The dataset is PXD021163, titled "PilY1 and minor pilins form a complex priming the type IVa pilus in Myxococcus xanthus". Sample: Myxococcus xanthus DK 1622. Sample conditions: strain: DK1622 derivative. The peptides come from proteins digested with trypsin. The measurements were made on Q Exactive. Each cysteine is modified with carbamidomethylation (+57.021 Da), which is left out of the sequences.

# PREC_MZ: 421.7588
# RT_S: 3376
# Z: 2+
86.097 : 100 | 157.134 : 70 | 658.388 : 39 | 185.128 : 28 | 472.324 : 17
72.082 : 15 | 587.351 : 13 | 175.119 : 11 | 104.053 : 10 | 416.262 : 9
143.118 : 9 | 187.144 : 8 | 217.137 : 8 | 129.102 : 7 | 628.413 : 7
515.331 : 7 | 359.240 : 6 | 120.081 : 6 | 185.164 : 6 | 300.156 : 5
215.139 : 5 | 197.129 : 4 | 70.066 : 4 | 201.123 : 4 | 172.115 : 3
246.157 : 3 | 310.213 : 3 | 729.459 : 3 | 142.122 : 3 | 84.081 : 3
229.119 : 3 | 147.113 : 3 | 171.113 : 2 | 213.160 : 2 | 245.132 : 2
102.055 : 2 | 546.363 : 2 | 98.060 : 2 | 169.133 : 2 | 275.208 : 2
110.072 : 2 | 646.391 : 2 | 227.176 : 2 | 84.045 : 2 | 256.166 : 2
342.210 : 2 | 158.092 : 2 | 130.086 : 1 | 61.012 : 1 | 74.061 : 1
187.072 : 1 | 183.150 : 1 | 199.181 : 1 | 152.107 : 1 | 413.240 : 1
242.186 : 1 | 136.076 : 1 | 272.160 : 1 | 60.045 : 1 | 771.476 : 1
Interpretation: ALADLLAR
Conf.: high
Alternatives: n/a
Formula: C37H67N11O11
Precursor error: +1.1 ppm
Share of listed intensity explained: 67%
Protein match: ATP-dependent 6-phosphofructokinase (pfkA, Q1D577)
Taxon: Myxococcus xanthus
Precursor neutral mass: 841.503 Da
Order not fixed by the main ion series: none
Annotation: 175.119 is y(1), 246.157 is y(2), 359.240 is y(3), 472.324 is y(4), 587.351 is y(5), 658.388 is y(6), 771.476 is y(7), 185.128 is b(2), 256.166 is b(3), 158.092 is y(1)-NH3, 342.210 is y(3)-NH3, 157.134 is a(2), 187.072 is AD internal, 199.181 is LL-CO internal, 201.123 is DL-CO internal, 227.176 is LL internal, 229.119 is DL internal, 300.156 is LAD internal, 413.240 is LADL internal, 86.097 is immonium L/I
Likely interfering peptide: LTLVGALR, 2+, precursor 421.78. Ions: 215.139 is b(2), 416.262 is y(4), 515.331 is y(5), 628.413 is y(6), 729.459 is y(7)